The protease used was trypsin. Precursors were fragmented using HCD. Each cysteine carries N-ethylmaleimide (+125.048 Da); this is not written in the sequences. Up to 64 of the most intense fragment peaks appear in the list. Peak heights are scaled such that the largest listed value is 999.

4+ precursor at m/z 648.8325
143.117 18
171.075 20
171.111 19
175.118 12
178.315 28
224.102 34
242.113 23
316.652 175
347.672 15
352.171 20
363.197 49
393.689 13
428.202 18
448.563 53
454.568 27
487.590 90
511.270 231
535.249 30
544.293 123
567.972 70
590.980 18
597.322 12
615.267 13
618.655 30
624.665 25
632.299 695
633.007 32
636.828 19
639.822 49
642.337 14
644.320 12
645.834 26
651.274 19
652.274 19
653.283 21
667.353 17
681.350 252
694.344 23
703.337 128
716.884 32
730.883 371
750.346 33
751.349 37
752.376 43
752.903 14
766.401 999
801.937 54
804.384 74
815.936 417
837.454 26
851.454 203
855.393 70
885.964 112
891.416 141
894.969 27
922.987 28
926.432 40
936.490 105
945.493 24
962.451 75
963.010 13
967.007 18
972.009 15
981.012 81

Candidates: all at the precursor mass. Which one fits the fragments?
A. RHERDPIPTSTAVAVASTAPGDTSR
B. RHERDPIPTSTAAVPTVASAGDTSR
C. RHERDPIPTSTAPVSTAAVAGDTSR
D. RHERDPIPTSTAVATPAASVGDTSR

Answer: A

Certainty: almost certain, 99%
Peak assignments:
AV-28 internal	143.117
AV internal	171.111
y1	175.118
y6^2	316.652
b5^2	347.672
y7^2	352.171
y3	363.197
y8-18^2	393.689
b12^3	454.568
b13^3	487.590
b14^3	511.270
y5	535.249
b15^3	544.293
b16^3	567.972
PIPTST internal	597.322
y6-17	615.267
y6	632.299
b11-18^2	636.828
b11^2	645.834
b12^2	681.350
y7	703.337
b13^2	730.883
b14^2	766.401
y8	804.384
b15^2	815.936
b16^2	851.454
b17-18^2	885.964
y9	891.416
b17^2	894.969
b18-18^2	936.490
b18^2	945.493
y10	962.451
b19-18^2	972.009
b19^2	981.012